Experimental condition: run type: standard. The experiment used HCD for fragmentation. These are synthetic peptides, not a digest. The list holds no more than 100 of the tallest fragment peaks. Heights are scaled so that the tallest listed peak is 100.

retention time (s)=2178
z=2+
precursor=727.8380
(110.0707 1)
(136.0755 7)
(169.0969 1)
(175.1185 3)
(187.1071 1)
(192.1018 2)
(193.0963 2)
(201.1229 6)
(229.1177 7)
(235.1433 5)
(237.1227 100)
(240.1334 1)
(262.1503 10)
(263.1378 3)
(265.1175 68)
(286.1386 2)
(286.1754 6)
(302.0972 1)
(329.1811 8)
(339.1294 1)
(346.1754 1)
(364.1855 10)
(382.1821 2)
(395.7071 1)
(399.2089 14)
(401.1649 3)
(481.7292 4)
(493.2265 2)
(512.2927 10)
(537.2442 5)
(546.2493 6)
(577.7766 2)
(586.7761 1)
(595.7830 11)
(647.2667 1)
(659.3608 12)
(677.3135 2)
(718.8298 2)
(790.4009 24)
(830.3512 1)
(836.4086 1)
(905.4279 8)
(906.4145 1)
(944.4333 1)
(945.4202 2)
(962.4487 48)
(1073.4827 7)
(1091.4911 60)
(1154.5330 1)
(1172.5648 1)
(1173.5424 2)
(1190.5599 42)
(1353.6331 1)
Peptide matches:
  TYVEGDMFLHSR [99%]
Modified residues: none | Elemental formula: C64H95N17O20S | Calculated monoisotopic mass: 1453.6660 Da | Bonds covered: 11 of 11 | Observed mass: 1453.661 Da
Fragment annotation:
mz,ion
110.0707,Imm-H
136.0755,Imm-Y
175.1185,y1
201.1229,internal VE-CO
229.1177,internal VE
235.1433,internal YV-CO
237.1227,a2
262.1503,y2
263.1378,internal YV
265.1175,b2
286.1386,internal VEG
302.0972,internal EGD
346.1754,b3-H2O
364.1855,b3
382.1821,y3-NH3
395.7071,y6^2+
399.2089,y3
401.1649,internal VEGD
481.7292,y8^2+
493.2265,b4
512.2927,y4
537.2442,y9-H2O^2+
546.2493,y9^2+
586.7761,y10-H2O^2+
595.7830,y10^2+
647.2667,b6-H2O
659.3608,y5
677.3135,y11^2+
718.8298,precursor-H2O^2+
790.4009,y6
905.4279,y7
944.4333,y8-H2O
945.4202,y8-NH3
962.4487,y8
1073.4827,y9-H2O
1091.4911,y9
1173.5424,y10-NH3
1190.5599,y10
1353.6331,y11